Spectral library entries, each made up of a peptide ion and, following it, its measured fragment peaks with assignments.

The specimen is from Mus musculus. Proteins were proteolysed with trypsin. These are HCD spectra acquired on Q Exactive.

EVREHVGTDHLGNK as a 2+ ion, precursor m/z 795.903
mz=113.0988 int=4
mz=129.1024 int=7 y1-H2O
mz=155.4562 int=4
mz=214.1419 int=4
mz=224.2678 int=5
mz=244.7648 int=4
mz=267.0608 int=4
mz=318.1778 int=28 y3
mz=431.2608 int=8 y4
mz=450.0038 int=9
mz=476.9813 int=4
mz=565.4813 int=5
mz=568.3218 int=32 y5
mz=580.7793 int=11 b10^2+
mz=612.2633 int=4
mz=637.3206 int=19 b11^2+
mz=651.3309 int=7 b5
mz=665.8316 int=7 b12^2+
mz=667.3245 int=9
mz=722.8535 int=31 b13^2+
mz=731.3812 int=22 y13^2+
mz=731.8666 int=31
mz=750.3962 int=8 b6
mz=777.8901 int=9
mz=778.3870 int=18
mz=786.9000 int=100 p-H2O^2+
mz=1023.4819 int=38 b9
mz=1024.5001 int=6
mz=1160.5514 int=8 b10
mz=1273.6350 int=6 b11
mz=1274.6284 int=10 b11 isotope
Est. probability: 0.99

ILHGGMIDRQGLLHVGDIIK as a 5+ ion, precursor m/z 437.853
mz=166.0619 int=37
mz=170.0604 int=15
mz=223.1557 int=18
mz=234.1243 int=44
mz=251.1507 int=89
mz=260.1972 int=31 y2
mz=267.1637 int=38
mz=272.1254 int=17 int(VGD)
mz=358.2099 int=36
mz=373.2801 int=32 y3
mz=391.2343 int=35 y7^2+
mz=431.5556 int=14
mz=488.6177 int=14 y13^3+
mz=490.5213 int=100
mz=490.7718 int=77
mz=514.2171 int=38
mz=518.7920 int=39
mz=519.0439 int=75
mz=529.6028 int=79
mz=533.2678 int=35
mz=545.3324 int=81 y5
mz=562.2955 int=34
mz=567.2942 int=57
mz=589.8079 int=95 b11^2+
mz=602.8254 int=48
mz=605.3251 int=41
mz=608.0071 int=64 y17^3+
mz=608.3385 int=85 y17^3+ isotope
mz=609.3240 int=14 b6
mz=644.4034 int=60 y6
mz=646.3478 int=64 b12^2+
mz=653.6913 int=14 y18^3+
mz=658.3364 int=18
mz=725.3669 int=55
mz=767.9109 int=35
mz=781.4524 int=32 y7
mz=782.4207 int=14
mz=850.4408 int=16
mz=928.4734 int=18
mz=1041.5488 int=37
Est. probability: 0.99